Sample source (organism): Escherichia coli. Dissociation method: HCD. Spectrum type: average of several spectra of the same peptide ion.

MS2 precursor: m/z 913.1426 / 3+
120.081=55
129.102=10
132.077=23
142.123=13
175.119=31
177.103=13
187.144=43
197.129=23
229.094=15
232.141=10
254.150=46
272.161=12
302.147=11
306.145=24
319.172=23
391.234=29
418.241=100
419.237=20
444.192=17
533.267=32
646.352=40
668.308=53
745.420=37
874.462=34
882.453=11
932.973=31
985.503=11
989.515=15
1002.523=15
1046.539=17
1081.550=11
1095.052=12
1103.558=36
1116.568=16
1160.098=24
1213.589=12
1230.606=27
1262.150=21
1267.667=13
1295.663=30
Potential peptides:
#1 LTGFLNNITLGELVNNQEVLDVSGR, carrying a sodium ion in place of a proton (+21.982 Da) at an undetermined site | 99%
Protein: HTH-type transcriptional regulator IscR (iscR, P0AGK8); Species: Escherichia coli
Assigned peaks: immonium F (120.081), y(1) (175.119), a(2) (187.144), b(2)-H2O (197.129), NN internal (229.094), y(2) (232.141), b(3)-H2O (254.150), b(3) (272.161), y(3)-NH3 (302.147), TGF internal (306.145), y(3) (319.172), y(4) (418.241), y(4) 13C (419.237), y(5) (533.267), b(6) (646.352), y(7) (745.420), y(8) (874.462), y(16)(2+) (882.453), y(17)(2+) (932.973), y(9)-NH3 (985.503), y(18)(2+) (989.515), y(9) (1002.523), y(19)(2+) (1046.539), y(20)-NH3(2+) (1095.052), y(20)(2+) (1103.558), y(10) (1116.568), y(21)(2+) (1160.098), y(11)-NH3 (1213.589), y(11) (1230.606), y(23)(2+) (1262.150), a(12) (1267.667), b(12) (1295.663)